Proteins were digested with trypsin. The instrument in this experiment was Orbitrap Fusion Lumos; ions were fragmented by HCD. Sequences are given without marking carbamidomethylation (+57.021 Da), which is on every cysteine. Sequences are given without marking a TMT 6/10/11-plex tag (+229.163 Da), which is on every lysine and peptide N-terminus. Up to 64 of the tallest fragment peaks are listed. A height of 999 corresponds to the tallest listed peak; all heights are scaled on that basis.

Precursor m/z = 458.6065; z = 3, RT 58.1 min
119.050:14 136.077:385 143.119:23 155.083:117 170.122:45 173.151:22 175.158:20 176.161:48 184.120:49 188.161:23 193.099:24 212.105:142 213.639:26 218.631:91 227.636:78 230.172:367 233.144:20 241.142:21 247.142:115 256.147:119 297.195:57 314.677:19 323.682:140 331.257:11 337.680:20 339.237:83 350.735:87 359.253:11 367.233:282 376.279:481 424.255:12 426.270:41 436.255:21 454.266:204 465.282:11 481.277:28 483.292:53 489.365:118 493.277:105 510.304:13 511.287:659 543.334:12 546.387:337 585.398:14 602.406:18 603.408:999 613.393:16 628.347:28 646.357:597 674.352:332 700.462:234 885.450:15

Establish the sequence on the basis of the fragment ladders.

Precursor at m/z 458.6065 and 3+, hence neutral mass 1372.798 Da.

y-ion ladder, read starting at the C-terminus, from H2O plus a proton (19.018):
y1 376.279: +357.261 = K(+229.16)
y2 489.365: +113.086 = L/I
y3 546.387: +57.022 = G
y4 603.408: +57.021 = G
y5 700.462: +97.054 = P
The whole peptide (MH+) lies 673.34 above the last y ion, matching a gap that this step does not resolve

b-ion ladder, read starting at the N-terminus, from a single proton (1.007):
b1 367.233: +366.226 = H with the terminal +229.16
b2 454.266: +87.033 = S
b3 511.287: +57.021 = G
b4 674.352: +163.065 = Y
b? 885.450: +211.098 = a gap (could be N + P, in either order)
Delta (MH+ - H2O - last b): 470.34 = a gap (could be K(+229.16) + L/I, in either order)

HSGYPGGLK matches; calculated mass 1372.787 Da. The masses do not tell L from I, so that choice is not read from the ladders.

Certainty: 99%
What each peak is:
376.279,y1 +K
489.365,y2 +L
546.387,y3 +G
603.408,y4 +G
700.462,y5 +P
350.735,y5(2+)
367.233,b1 +H
184.120,b1(2+)
454.266,b2 +S
227.636,b2(2+)
511.287,b3 +G
256.147,b3(2+)
674.352,b4 +Y
337.680,b4(2+)
885.450,b7 +PGG
359.253,y1-NH3
585.398,y4-H2O
436.255,b2-H2O
218.631,b2-H2O(2+)
493.277,b3-H2O
247.142,b3-H2O(2+)
339.237,a1
426.270,a2
483.292,a3
646.357,a4
155.083,PG internal
212.105,PGG internal
136.077,immonium Y
230.172,intact tag